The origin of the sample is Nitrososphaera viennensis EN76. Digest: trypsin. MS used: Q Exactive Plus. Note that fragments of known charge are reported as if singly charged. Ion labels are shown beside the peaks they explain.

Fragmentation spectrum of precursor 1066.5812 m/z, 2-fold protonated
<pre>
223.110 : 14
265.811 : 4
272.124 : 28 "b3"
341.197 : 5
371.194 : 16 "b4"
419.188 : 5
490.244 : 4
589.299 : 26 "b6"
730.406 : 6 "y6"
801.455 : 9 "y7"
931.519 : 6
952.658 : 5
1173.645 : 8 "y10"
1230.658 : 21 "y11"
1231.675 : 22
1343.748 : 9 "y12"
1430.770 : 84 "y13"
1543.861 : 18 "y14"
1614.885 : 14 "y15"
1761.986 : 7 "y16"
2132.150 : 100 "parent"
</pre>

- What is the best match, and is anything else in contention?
  GVDVFALSLGQMLALRNEAK, probability 99%

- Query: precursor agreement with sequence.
  A theoretical m/z of 1066.5803 puts the error at +0.9 ppm.

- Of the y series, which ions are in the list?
  y6, y7, y10, y11, y12, y13, y14, y15 and y16.

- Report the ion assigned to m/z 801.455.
  mz=801.455; ion=y7; description=the last 7 residues (ALRNEAK), charge 1+